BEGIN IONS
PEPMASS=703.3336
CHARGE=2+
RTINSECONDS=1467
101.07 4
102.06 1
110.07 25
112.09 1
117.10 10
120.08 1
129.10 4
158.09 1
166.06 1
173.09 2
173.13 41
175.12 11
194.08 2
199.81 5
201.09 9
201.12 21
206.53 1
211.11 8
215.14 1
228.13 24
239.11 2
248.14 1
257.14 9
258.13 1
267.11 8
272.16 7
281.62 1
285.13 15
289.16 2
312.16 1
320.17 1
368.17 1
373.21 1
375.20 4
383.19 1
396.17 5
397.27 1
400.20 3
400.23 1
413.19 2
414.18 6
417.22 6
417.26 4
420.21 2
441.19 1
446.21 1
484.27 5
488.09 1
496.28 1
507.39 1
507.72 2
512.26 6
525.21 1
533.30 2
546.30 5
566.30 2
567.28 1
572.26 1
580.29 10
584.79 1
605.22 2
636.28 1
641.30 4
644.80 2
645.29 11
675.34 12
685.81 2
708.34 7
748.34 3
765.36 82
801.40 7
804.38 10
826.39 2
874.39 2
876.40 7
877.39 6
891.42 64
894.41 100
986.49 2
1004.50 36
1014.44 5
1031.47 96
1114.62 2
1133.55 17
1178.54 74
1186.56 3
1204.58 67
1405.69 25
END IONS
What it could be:
* VQFHEGQYNQR | secure, 99%
Modifications: none
Chemical formula: C61H88N20O19
Matched intensity: 58%
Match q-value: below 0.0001
Neutral mass: 1404.653 Da
Residues whose order the peaks leave open: V1-Q2, N9-Q10
Assignments: [(101.07, "immonium Q"), (102.06, "immonium E"), (110.07, "immonium H"), (112.09, "immonium R-NH3"), (120.08, "immonium F"), (158.09, "y1-NH3"), (175.12, "y1"), (211.11, "b2-NH3"), (228.13, "b2"), (239.11, "int(HE-CO)"), (257.14, "int(FH-CO)"), (267.11, "int(HE)"), (285.13, "int(FH)"), (375.20, "b3"), (396.17, "int(FHE-H2O)"), (400.20, "y3-NH3"), (413.19, "int(QFH)"), (414.18, "int(FHE)"), (417.22, "y3"), (484.27, "a4"), (507.72, "y8-NH3++"), (512.26, "b4"), (580.29, "y4"), (641.30, "b5"), (644.80, "y10-H2O++"), (645.29, "y10-NH3++"), (708.34, "y5"), (748.34, "y6-NH3"), (765.36, "y6"), (826.39, "b7"), (876.40, "y7-H2O"), (877.39, "y7-NH3"), (894.41, "y7"), (1014.44, "y8-NH3"), (1031.47, "y8"), (1178.54, "y9")]
Probable second peptide in the scan: TVAELSEEEKNR (2+), giving b2 201.12, b3 272.16, y2 289.16, y3 417.26, y4 546.30, y5 675.34, y6 804.38, y7 891.42, y8 1004.50, y9 1133.55, y10 1204.58

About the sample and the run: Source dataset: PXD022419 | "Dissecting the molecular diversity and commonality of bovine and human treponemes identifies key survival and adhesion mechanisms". Recorded for this sample: organism: Treponema phagedenis; material: cell pellet. Proteins were proteolysed with trypsin. MS used: Q Exactive.